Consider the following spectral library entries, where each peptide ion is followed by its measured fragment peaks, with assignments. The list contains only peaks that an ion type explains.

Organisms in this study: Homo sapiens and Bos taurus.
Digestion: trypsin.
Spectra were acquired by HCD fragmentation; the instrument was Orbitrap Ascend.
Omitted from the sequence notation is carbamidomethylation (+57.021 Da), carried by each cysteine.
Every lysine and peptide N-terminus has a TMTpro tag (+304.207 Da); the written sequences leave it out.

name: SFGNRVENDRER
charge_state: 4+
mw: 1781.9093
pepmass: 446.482
peakList:
  158.091: 15  # y1-NH3
  175.117: 100  # y1
  230.633: 65  # y3 2+
  279.634: 18  # y4-NH3 2+
  286.146: 13  # y2-H2O
  304.156: 32  # y2
  305.211: 39  # whole tag
  336.652: 12  # y5-NH3 2+
  345.170: 33  # y5 2+
  364.243: 14  # a1
  392.245: 81  # b1
  409.695: 23  # y6 2+
  425.231: 12  # b5-NH3 2+
  433.735: 22  # b5 2+
  441.975: 25  # prec-H2O 4+
  442.230: 32  # prec-NH3 4+
  443.241: 21  # y3-NH3
  450.212: 13  # y7-H2O 2+
  459.231: 79  # y7 2+
  460.251: 23  # y3
  537.272: 37  # y8 2+
  547.784: 26  # b7 2+
  596.328: 19  # b3
  614.280: 49  # y10-NH3 2+
  662.318: 26  # b9 2+
  687.833: 33  # y11-NH3 2+
Confidence in the match: secure

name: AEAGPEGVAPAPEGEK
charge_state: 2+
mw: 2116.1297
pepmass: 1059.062
peakList:
  305.210: 8  # whole tag
  348.255: 4  # a1
  376.251: 18  # b1
  451.316: 30  # y1
  477.298: 3  # a2
  505.286: 30  # b2
  562.342: 4  # y2-H2O
  576.321: 24  # b3
  580.363: 5  # y2
  633.347: 23  # b4
  637.378: 21  # y3
  859.440: 19  # b6
  863.471: 78  # y5
  916.472: 20  # b7
  987.533: 11  # a8
  1013.548: 4  # y7-H2O
  1015.523: 65  # b8
  1031.559: 100  # y7
  1050.051: 25  # prec-H2O 2+
  1086.565: 88  # b9
  1102.599: 61  # y8
  1201.654: 6  # y9
  1254.657: 34  # b11
  1258.692: 19  # y10
  1480.751: 9  # b13
  1484.805: 13  # y12
  1541.798: 16  # y13
  1612.846: 11  # y14
  1666.804: 9  # b15
  1741.852: 6  # y15
Confidence in the match: secure

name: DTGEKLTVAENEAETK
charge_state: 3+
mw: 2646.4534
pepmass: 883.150
peakList:
  305.211: 55  # whole tag
  420.241: 44  # b1
  451.317: 100  # y1
  552.367: 94  # y2
  626.868: 38  # b6 2+
  677.389: 50  # b7 2+
  677.885: 53  # b7 2+ isotope
  681.403: 58  # y3
  707.348: 36  # b4
  717.921: 38  # b8-H2O 2+
  726.931: 85  # b8 2+
  752.443: 41  # y4
  753.430: 35  # b9-H2O 2+
  753.939: 74  # b9-NH3 2+
  762.441: 79  # b9 2+
  817.968: 87  # b10-H2O 2+
  818.455: 35  # b10-NH3 2+
  826.968: 53  # b10 2+
  874.967: 78  # b11-H2O 2+
  948.520: 54  # b12 2+
  984.025: 79  # b13 2+
  995.533: 56  # y6
  1048.543: 46  # b14 2+
  1195.586: 47  # y8
  1294.684: 44  # y9
Confidence in the match: secure

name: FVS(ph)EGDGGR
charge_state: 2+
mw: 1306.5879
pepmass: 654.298
peakList:
  158.091: 3  # y1-NH3
  175.118: 5  # y1
  289.160: 18  # y3
  305.212: 2  # whole tag
  452.279: 3  # b1
  461.204: 3  # y5
  551.345: 2  # b2
  590.248: 1  # y6
  605.308: 100  # prec-H3PO4 2+
  620.366: 1  # b3-H3PO4
  749.406: 2  # b4-H3PO4
  758.333: 2  # y8-H3PO4
  921.456: 7  # b6-H3PO4
Confidence in the match: secure